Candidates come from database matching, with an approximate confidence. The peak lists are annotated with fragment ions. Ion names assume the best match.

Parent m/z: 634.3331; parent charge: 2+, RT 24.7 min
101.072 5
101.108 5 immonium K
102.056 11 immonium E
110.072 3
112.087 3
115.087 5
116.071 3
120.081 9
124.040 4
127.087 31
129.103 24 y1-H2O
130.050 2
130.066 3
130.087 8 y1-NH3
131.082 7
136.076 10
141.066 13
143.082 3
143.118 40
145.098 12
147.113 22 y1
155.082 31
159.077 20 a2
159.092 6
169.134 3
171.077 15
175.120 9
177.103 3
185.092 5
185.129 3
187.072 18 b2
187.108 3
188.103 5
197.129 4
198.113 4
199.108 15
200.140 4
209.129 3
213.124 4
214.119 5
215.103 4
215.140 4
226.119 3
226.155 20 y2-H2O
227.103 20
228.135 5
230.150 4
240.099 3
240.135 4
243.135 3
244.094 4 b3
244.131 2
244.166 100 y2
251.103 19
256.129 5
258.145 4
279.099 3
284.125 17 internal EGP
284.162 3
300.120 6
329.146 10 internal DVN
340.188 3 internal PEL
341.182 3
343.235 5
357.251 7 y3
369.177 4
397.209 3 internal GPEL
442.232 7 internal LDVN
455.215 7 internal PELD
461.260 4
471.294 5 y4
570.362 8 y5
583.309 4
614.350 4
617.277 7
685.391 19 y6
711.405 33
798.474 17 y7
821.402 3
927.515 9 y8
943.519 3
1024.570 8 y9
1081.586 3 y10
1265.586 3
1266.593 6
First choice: GEGPELDVNLPK
Confidence: 99%
PTMs: none | Elemental formula: C55H90N14O20 | Theoretical neutral mass: 1266.6456 Da | Precursor mass error: +4.8 ppm | Share of listed intensity explained: 44% | Cleavages seen: 10 of 11 | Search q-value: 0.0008 | Protein: AHNAK nucleoprotein (AHNAK, A0A3Q2HJF2) | Position in protein: 1013-1024 | Precursor neutral mass: 1266.652 Da

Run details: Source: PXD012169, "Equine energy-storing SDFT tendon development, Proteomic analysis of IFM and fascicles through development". Organism(s): Equus caballus. Sample details: material: superficial digital flexor tendon interfascicular matrix; time: 0 days (not weight-bearing). The proteins were cleaved with trypsin. Data acquired on Q Exactive.